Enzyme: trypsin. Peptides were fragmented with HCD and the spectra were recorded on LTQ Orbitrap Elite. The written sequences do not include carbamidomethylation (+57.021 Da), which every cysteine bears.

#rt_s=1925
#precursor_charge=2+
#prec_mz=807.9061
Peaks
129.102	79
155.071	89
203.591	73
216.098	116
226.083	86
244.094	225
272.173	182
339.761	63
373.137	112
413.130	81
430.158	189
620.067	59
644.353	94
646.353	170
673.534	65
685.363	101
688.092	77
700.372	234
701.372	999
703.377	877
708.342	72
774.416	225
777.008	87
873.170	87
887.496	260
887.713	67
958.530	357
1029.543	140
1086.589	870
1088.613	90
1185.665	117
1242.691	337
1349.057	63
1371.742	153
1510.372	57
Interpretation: NEEGVGAALQSSSLPR
ID confidence: 99%
Competing matches: -
Monoisotopic mass: 1613.8009 Da; Error: -2.0 ppm; Intensity explained: 50%; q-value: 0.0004
Labelled peaks:
216.098 a2
226.083 b2-H2O
244.094 b2
272.173 y2
373.137 b3
413.130 b4-NH3
430.158 b4
646.353 y6
774.416 y7
887.496 y8
958.530 y9
1086.589 y11
1185.665 y12
1242.691 y13
1371.742 y14